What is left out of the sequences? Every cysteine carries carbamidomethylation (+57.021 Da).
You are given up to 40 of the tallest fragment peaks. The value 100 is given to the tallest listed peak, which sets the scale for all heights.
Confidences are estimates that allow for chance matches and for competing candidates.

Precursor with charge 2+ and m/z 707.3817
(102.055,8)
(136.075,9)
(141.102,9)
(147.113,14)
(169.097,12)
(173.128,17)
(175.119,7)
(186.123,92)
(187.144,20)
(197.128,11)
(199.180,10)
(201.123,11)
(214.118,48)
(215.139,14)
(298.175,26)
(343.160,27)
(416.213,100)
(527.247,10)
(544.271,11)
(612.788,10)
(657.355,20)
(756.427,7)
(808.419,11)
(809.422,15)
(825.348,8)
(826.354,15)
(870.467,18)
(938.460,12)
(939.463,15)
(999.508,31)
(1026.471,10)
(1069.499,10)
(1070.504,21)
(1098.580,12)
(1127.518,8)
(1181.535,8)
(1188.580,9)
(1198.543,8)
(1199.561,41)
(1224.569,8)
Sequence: ITTVENVLQPGDK
Confidence: 0.99
Runners-up: nothing close
Mods: none; Elemental formula: C61H104N16O22; Precursor mass error: -1.6 ppm; Intensity explained: 44%; Cleavages seen: 9 of 12
Fragment assignments: y1 = 147.11 | y4 = 416.21 | y5 = 544.27 | y6 = 657.36 | y7 = 756.43 | y8 = 870.47 | y9 = 999.51 | y10 = 1098.58 | b2 = 215.14 | y5-NH3 = 527.25 | b2-H2O = 197.13 | b3-H2O = 298.18 | a2 = 187.14 | internal VEN = 343.16 | Imm-E = 102.06

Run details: Organism of origin: Marchantia polymorpha. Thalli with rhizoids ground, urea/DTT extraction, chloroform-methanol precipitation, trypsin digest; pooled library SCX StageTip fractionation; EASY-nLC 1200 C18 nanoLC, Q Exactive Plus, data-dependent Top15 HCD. Sample details: run type: fraction series; material: thallus with rhizoids; pooled conditions: Tak-1, Tak-2, Mpfer-1, Mpmri-1; extract: strong cation exchange fractionation; fraction: SCX fraction 5. Digestion was done with trypsin. Data were collected with HCD fragmentation on Q Exactive Plus.